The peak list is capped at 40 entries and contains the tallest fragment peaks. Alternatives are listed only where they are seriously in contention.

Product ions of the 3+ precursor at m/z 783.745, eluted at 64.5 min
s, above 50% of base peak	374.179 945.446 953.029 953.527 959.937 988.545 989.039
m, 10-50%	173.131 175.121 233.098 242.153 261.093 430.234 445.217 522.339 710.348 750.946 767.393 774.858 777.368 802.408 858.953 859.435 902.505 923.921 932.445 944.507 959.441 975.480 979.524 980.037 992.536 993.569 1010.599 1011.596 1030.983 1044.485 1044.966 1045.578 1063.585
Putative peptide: M(diox)PLATSTDHGHNLQTVQLLIK
Probability: 0.40
Competing matches: something unlisted (0.60)
Fragment matches: y13++ (750.946); y16++ (902.505); y17++ (953.029); y18++ (988.545); b2+ (261.093); b3+ (374.179); b4+ (445.217); b17++ (932.445); y17-NH3++ (944.507); y18-NH3++ (980.037); a2+ (233.098); y17++ iso1 (953.527); y18++ iso1 (989.039)

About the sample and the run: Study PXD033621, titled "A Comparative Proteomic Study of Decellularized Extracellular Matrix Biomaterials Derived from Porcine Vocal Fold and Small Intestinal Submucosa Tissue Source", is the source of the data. The sample under study is from Sus scrofa. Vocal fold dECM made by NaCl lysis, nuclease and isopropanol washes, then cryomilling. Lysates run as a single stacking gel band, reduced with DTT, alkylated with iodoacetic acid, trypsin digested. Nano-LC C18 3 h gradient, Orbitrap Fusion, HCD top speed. Sample details: material: small intestinal submucosa; treatment: decellularized (commercial). Protein cleavage by trypsin. MS/MS acquired on Orbitrap Fusion.